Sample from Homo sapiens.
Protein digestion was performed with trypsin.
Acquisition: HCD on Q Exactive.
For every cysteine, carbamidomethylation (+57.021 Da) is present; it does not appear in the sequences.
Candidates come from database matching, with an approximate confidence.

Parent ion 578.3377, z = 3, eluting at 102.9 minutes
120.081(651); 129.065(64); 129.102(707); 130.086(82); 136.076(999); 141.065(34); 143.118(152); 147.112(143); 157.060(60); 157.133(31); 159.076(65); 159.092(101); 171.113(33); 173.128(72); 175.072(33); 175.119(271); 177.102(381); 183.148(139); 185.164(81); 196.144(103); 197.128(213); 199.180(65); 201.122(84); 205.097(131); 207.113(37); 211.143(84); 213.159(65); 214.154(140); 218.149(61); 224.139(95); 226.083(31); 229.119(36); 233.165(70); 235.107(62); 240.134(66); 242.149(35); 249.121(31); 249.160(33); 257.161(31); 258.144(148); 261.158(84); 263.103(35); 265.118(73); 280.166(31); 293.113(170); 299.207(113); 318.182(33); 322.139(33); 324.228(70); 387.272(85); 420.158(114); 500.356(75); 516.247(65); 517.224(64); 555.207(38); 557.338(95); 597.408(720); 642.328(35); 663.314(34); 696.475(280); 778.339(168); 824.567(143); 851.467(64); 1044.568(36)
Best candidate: QLYEFDIKVPLLVR (confidence 99%)
Molecular formula: C83H133N19O21; Calculated monoisotopic mass: 1731.9923 Da; Protein: N-acetylglucosamine-6-sulfatase (GNS, P15586); Position in protein: 342-355; Neutral mass: 1731.991 Da
Annotation:
120.081(651) <immonium F>; 129.065(64) <?>; 129.102(707) <?>; 130.086(82) <?>; 136.076(999) <immonium Y>; 141.065(34) <?>; 143.118(152) <?>; 147.112(143) <?>; 157.060(60) <?>; 157.133(31) <?>; 159.076(65) <?>; 159.092(101) <?>; 171.113(33) <?>; 173.128(72) <?>; 175.072(33) <?>; 175.119(271) <y1>; 177.102(381) <?>; 183.148(139) <internal-PL-CO>; 185.164(81) <internal-LV-CO>; 196.144(103) <?>; 197.128(213) <internal-VP>; 199.180(65) <?>; 201.122(84) <internal-DI-CO>; 205.097(131) <?>; 207.113(37) <?>; 211.143(84) <internal-PL>; 213.159(65) <internal-LV>; 214.154(140) <a2>; 218.149(61) <?>; 224.139(95) <b2-H2O>; 226.083(31) <?>; 229.119(36) <internal-DI>; 233.165(70) <?>; 235.107(62) <internal-FD-CO>; 240.134(66) <?>; 242.149(35) <b2>; 249.121(31) <?>; 249.160(33) <?>; 257.161(31) <y2-NH3>; 258.144(148) <?>; 261.158(84) <?>; 263.103(35) <internal-FD>; 265.118(73) <internal-YE-CO>; 280.166(31) <?>; 293.113(170) <internal-YE>; 299.207(113) <y5²⁺>; 318.182(33) <?>; 322.139(33) <?>; 324.228(70) <internal-PLL>; 387.272(85) <y3>; 420.158(114) <?>; 500.356(75) <y4>; 516.247(65) <b4-H2O>; 517.224(64) <b4-NH3>; 555.207(38) <internal-YEFD>; 557.338(95) <?>; 597.408(720) <y5>; 642.328(35) <?>; 663.314(34) <b5-H2O>; 696.475(280) <y6>; 778.339(168) <b6-H2O>; 824.567(143) <y7>; 851.467(64) <?>; 1044.568(36) <?>